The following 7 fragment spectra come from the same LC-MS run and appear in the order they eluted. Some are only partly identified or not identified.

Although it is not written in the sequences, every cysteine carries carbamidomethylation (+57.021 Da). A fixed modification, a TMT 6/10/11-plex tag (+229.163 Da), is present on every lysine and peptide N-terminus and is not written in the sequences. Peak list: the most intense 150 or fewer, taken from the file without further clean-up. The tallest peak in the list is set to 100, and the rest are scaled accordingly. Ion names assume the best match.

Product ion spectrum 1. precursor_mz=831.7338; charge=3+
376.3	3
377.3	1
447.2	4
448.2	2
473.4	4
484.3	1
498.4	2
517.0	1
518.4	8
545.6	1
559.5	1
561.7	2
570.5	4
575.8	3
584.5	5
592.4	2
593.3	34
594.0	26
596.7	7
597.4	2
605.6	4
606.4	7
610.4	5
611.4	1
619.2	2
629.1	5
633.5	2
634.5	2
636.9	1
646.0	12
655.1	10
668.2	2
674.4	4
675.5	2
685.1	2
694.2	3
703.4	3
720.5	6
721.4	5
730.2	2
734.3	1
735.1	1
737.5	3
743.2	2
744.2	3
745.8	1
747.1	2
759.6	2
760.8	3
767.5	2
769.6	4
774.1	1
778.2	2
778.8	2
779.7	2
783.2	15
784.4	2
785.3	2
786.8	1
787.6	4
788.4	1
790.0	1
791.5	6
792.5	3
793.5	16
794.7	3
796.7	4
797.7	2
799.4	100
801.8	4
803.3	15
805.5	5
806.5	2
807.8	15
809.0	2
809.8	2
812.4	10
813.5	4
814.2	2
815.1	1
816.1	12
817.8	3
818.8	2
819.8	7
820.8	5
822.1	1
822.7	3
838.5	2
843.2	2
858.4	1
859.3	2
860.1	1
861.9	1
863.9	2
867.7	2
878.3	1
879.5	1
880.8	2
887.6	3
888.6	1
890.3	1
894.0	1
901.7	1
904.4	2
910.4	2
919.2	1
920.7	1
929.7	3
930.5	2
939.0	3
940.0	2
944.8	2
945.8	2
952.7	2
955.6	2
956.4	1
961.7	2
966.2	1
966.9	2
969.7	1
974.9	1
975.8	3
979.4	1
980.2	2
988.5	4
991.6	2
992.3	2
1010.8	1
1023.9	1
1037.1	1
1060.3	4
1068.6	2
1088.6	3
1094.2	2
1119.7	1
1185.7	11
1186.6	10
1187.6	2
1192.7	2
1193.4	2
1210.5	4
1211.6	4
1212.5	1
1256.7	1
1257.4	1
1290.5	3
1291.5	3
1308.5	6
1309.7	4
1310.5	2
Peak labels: y(1) = 376.3, b(7)-H3PO4²⁺ = 498.4, y(3) = 518.4, y(10)²⁺ = 593.3, b(10)-H2O²⁺ or y(17)³⁺ = 646.0, b(10)²⁺ = 655.1, b(4) = 674.4, b(4)+i = 675.5, y(5) = 720.5, y(14)²⁺ = 769.6, y(6) = 791.5, y(6)+i = 792.5, precursor-H3PO4³⁺ = 799.4, b(14)-H3PO4²⁺ = 803.3, y(16)²⁺ = 910.4, b(17)²⁺ = 988.5, y(9) = 1088.6, y(10) = 1185.7, y(10)+i = 1186.6, b(10)-H3PO4 = 1210.5, b(10)-H3PO4+i = 1211.6, b(10) = 1308.5, b(10)+i = 1309.7
Matches:
1. ISEDS[Phospho]N[Deamidated]HGSAPPSLASDAAK (confidence 90%)
Order not shown by the fragments: I1-D4, S5-N6, H7-A10, P12-L14, S16-D17

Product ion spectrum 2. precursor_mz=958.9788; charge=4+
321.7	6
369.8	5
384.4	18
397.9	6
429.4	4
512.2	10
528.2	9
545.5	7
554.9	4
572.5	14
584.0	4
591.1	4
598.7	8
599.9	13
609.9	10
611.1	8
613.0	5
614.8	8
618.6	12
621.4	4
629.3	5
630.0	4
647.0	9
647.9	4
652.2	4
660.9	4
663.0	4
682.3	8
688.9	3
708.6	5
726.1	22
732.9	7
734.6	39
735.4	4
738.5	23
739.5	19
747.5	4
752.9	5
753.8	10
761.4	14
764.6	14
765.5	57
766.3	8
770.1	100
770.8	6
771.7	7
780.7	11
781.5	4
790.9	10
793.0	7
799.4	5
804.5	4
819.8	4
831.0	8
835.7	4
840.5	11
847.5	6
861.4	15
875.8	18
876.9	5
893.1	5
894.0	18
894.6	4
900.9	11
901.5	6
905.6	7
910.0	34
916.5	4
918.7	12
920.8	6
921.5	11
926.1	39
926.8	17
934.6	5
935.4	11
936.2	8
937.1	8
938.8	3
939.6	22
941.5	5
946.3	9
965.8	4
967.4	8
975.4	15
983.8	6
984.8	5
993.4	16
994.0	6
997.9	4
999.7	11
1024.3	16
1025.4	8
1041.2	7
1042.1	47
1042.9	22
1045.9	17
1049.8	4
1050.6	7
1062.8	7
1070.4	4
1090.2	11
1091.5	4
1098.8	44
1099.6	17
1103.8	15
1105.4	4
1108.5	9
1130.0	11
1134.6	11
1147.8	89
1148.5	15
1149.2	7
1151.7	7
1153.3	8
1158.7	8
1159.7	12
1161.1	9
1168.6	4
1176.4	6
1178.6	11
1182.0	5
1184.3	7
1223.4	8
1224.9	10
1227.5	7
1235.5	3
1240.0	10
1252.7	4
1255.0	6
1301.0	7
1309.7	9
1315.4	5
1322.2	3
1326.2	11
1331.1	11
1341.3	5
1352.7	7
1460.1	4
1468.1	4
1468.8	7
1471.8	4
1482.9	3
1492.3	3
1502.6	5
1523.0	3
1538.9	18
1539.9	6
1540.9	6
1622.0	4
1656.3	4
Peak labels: b(9)²⁺ = 598.7, b(12)²⁺ = 734.6, y(5) = 738.5, y(17)³⁺ = 765.5, b(13)²⁺ = 770.1, b(15)²⁺ = 875.8, y(6) = 905.6, y(24)³⁺ = 975.4, y(15)²⁺ = 1042.1, y(17)-H3PO4²⁺ or y(16)²⁺ = 1098.8, b(8) = 1108.5, y(17)²⁺ = 1147.8, b(21)-H3PO4²⁺ = 1159.7, b(9)-NH3 = 1178.6, b(10) = 1252.7, b(13) = 1538.9, b(13)+i = 1539.9
Matches:
1. EHANIDAQSGSQAPNPSTTIS[Phospho]PGKS[Phospho]PPPAK via the M+1 peak (confidence 55%)
2. EHANIDAQSGSQAPNPSTT[Phospho]ISPGKS[Phospho]PPPAK via the M+1 peak (confidence 5%)
3. EHANIDAQSGSQAPNPST[Phospho]TISPGKS[Phospho]PPPAK via the M+1 peak (confidence 5%)
Positional isomers that this scan does not fully resolve.

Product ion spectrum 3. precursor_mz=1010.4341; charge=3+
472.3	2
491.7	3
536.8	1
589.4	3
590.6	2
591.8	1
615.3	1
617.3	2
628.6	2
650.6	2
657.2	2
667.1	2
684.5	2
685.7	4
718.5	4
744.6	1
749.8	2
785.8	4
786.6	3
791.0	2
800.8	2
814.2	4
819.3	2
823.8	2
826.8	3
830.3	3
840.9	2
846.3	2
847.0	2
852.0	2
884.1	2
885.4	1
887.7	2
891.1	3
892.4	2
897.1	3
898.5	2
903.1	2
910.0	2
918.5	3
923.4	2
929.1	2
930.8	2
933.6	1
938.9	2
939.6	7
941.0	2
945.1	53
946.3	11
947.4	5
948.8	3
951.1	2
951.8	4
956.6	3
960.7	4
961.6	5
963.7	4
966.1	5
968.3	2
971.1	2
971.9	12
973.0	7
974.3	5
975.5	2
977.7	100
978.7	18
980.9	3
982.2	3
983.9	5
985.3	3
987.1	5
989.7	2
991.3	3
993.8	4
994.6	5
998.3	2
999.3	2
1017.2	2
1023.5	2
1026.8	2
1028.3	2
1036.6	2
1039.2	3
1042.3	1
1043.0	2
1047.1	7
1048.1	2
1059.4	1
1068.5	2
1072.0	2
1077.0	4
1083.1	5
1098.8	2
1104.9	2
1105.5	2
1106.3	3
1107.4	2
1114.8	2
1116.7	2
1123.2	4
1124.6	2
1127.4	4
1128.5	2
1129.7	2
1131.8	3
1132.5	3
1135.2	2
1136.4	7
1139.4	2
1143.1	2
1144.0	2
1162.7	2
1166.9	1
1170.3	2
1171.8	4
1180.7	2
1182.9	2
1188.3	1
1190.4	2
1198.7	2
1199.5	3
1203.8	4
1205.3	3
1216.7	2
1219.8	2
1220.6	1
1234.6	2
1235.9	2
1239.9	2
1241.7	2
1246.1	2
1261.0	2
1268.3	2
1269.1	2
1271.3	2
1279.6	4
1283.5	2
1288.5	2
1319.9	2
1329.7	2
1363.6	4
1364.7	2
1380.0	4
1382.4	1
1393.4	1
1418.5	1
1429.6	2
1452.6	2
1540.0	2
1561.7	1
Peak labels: none
Matches: unassigned

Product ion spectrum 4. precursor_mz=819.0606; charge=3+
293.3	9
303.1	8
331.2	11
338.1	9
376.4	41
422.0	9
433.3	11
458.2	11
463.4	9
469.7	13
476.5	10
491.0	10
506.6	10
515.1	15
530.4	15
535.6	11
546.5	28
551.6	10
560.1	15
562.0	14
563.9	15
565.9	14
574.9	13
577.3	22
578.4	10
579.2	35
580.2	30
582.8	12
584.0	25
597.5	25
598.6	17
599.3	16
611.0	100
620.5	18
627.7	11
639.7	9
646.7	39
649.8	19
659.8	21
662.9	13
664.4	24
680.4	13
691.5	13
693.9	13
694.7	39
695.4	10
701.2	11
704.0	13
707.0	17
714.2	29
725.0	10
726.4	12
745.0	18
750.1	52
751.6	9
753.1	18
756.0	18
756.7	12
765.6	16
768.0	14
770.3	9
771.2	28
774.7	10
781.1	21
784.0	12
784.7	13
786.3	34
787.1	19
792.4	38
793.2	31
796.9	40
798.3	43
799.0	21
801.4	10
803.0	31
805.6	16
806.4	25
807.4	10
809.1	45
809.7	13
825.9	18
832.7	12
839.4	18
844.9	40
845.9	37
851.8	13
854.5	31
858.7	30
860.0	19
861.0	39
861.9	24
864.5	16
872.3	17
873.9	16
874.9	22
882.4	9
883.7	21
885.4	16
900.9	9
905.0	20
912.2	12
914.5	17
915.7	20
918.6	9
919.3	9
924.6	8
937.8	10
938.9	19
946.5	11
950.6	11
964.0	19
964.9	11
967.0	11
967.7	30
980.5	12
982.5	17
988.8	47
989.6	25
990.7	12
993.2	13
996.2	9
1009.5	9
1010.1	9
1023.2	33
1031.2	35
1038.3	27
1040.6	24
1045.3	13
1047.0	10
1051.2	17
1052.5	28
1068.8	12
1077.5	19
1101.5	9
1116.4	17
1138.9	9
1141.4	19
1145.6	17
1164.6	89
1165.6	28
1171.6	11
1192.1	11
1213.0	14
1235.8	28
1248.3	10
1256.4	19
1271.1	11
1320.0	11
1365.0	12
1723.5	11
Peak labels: y(2) = 303.1, y(4) = 579.2, y(9)²⁺ = 582.8, b(9)-H3PO4²⁺ = 597.5, b(8)²⁺ = 611.0, b(9)²⁺ = 646.7, b(10)²⁺ = 694.7, precursor-H3PO4³⁺ = 786.3, b(12)-H2O²⁺ = 792.4, b(12)²⁺ = 801.4, b(13)-H3PO4²⁺ = 825.9, y(6) = 854.5, b(6)-H3PO4 = 864.5, b(13)²⁺ = 874.9, b(14)²⁺ = 938.9, b(15)-H3PO4²⁺ = 946.5, y(9) = 1164.6, y(9)+i = 1165.6, y(10) = 1235.8
Matches:
1. SLPS[Phospho]HMEEAPNVFQLYQR (confidence 80%)
2. S[Phospho]LPSHMEEAPNVFQLYQR (confidence 20%)
Positional isomers that this scan does not fully resolve.
Source protein: Vacuolar protein sorting 13D (Vps13d, B1ART2) | Location: 1725-1742

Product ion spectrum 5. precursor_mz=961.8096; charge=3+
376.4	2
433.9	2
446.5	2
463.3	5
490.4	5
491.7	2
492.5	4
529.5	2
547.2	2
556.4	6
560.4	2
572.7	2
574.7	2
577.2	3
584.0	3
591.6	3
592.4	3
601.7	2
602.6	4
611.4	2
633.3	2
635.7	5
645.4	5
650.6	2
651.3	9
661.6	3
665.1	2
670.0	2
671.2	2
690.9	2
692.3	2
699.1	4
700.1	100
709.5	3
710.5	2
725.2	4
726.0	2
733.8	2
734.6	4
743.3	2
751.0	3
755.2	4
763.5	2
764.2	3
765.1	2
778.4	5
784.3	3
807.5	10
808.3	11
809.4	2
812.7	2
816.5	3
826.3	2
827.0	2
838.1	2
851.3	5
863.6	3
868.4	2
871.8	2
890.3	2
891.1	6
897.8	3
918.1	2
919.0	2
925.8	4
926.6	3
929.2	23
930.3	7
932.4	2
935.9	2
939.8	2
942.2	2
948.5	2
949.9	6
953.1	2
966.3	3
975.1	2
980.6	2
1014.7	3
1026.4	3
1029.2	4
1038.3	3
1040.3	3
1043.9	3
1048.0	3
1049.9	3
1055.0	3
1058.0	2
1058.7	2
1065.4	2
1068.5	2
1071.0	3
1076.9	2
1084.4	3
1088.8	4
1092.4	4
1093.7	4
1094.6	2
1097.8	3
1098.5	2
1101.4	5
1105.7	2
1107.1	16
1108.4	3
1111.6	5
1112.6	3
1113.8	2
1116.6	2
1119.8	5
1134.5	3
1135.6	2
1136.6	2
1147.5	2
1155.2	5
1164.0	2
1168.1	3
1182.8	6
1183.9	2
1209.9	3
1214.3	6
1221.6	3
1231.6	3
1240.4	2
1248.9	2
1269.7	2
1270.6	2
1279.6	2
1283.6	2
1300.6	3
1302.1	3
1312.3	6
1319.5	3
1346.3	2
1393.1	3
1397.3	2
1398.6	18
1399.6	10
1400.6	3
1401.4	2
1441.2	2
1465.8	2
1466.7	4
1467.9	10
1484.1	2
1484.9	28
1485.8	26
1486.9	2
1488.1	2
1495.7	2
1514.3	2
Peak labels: y(6) = 645.4, y(11)²⁺ or y(12)-H3PO4²⁺ = 651.3, y(12)²⁺ = 700.1, y(14)²⁺ = 807.5, y(7) = 808.3, y(7)+i = 809.4, precursor-H3PO4³⁺ = 929.2, b(8) = 1111.6, b(8)+i = 1112.6, y(10) = 1134.5, y(10)+i = 1135.6, b(9) = 1182.8, b(9)+i = 1183.9, y(12) = 1398.6, y(12)+i = 1399.6, b(12)-NH3 = 1467.9, b(12) = 1484.9, b(12)+i = 1485.8
Matches:
1. ILLENLGEASSQPS[Phospho]PTQYAQEAAR via the M+1 peak (confidence 95%)
Source protein: Intermembrane lipid transfer protein VPS13C (Vps13c, Q8BX70) | Location: 1878-1901 | Order not shown by the fragments: I1-E8, S11-Q12, P13-S14, P15-Q17, A19-R24

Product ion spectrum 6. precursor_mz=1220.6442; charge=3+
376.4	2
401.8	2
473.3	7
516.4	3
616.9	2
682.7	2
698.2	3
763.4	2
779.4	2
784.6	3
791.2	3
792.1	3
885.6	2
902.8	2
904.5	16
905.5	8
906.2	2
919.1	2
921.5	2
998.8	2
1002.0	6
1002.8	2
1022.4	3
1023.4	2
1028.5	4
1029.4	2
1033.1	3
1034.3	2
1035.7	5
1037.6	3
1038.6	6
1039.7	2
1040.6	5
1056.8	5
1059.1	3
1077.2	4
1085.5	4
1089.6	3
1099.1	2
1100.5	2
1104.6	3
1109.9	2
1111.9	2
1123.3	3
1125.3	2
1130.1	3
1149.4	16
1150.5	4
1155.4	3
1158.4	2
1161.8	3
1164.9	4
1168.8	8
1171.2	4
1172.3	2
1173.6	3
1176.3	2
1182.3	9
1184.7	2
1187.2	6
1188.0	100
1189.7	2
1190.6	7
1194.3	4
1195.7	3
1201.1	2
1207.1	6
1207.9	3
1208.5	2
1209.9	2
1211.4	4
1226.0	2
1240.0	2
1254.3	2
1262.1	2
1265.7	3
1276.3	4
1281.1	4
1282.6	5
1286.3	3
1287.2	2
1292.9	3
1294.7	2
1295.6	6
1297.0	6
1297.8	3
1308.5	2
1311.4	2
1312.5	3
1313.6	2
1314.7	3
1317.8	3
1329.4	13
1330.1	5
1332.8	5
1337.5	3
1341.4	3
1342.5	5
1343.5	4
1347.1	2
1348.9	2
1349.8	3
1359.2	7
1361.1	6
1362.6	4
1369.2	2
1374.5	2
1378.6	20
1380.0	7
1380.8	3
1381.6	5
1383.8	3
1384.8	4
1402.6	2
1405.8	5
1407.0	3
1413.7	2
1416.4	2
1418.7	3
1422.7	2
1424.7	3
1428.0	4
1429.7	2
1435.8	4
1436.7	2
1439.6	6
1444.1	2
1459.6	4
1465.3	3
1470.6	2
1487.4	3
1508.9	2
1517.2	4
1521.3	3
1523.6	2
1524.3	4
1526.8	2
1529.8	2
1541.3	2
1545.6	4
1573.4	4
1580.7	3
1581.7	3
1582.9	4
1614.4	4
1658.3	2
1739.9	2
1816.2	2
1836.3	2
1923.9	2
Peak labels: y(1) = 376.4, y(5) = 784.6, y(6) = 885.6, b(6) = 904.5, b(6)+i = 905.5, y(20)²⁺ = 1149.4, b(20)-H3PO4²⁺ = 1161.8, b(19)²⁺ = 1182.3, precursor-H3PO4³⁺ = 1188.0, b(9) = 1195.7, y(11) = 1297.0, y(11)+i = 1297.8, y(24)-H3PO4²⁺ = 1329.4, y(24)²⁺ = 1378.6, y(12) = 1383.8
Matches:
1. GLDFEIPPPS[Phospho]PPLNLHELSGPAEGTPLTPK via the M+1 peak (confidence 95%)
Source protein: SRC kinase signaling inhibitor 1 (Srcin1, Q9QWI6) | Location: 924-953 | Order not shown by the fragments: G1-I6, P11-L18, G20-G24, P26-P29

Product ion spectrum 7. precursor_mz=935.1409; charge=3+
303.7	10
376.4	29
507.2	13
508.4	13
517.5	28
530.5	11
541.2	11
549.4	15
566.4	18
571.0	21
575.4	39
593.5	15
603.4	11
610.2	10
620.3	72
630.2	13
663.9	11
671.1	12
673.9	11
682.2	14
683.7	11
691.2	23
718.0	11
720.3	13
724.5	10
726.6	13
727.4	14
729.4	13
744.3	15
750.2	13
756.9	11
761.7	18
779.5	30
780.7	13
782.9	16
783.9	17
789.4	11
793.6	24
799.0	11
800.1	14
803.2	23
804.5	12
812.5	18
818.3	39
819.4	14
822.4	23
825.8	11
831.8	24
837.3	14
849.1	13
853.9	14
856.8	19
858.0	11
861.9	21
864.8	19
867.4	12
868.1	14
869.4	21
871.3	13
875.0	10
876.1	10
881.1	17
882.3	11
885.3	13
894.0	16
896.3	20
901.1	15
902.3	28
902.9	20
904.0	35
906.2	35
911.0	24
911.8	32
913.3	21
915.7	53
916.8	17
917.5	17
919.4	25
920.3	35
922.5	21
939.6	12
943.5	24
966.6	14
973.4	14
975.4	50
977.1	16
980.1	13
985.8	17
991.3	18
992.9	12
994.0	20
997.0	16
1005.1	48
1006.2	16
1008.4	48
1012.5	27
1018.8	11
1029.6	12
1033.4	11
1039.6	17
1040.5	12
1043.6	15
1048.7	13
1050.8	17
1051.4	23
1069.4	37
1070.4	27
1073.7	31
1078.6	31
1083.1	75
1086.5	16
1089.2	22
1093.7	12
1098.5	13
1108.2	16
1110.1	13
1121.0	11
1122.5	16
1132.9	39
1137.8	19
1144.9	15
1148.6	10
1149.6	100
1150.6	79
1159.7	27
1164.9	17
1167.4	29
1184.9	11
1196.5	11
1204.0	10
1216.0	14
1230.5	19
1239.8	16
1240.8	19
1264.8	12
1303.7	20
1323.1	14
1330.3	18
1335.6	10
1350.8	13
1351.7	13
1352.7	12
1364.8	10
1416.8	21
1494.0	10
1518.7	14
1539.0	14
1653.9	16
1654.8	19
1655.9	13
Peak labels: y(8)²⁺ = 575.4, y(3) = 620.3, y(4) = 691.2, y(11)²⁺ = 726.6, y(12)²⁺ = 782.9, y(13)²⁺ = 818.3, y(14)²⁺ = 853.9, b(15)²⁺ = 876.1, precursor-H3PO4³⁺ = 902.3, y(6) = 939.6, b(9)-H3PO4 = 1069.4, b(9)-H3PO4+i = 1070.4, b(19)-H2O²⁺ = 1083.1, y(8) = 1149.6, y(8)+i = 1150.6, b(9) = 1167.4, y(10) = 1364.8, b(14) = 1653.9, b(14)+i = 1654.8
Matches:
1. SSLPS[Phospho]PMSAALSSQPLFTAEDK via the M+1 peak (confidence 30%)

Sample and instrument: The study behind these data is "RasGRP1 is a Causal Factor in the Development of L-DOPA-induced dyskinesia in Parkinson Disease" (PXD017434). Biological source: Mus musculus. The study asks how striatal RasGRP1 contributes to L-DOPA-induced dyskinesia in a 6-hydroxydopamine lesioned mouse model of Parkinson disease. Striatum from wild type and RasGRP1 knockout mice treated with L-DOPA was analysed by TMT-labelled phosphoproteomics, with both genotypes multiplexed in each plex. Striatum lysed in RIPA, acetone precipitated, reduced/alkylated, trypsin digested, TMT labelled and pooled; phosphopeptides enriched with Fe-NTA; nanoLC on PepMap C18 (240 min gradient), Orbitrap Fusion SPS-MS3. Sample conditions: material: striatum; treatment: L-DOPA; extract: phosphopeptide enrichment (Fe-NTA). enzyme=trypsin. The measurements used Orbitrap Fusion as the mass spectrometer and CID for fragmentation. Expect fragment mass errors of up to 0.5 m/z.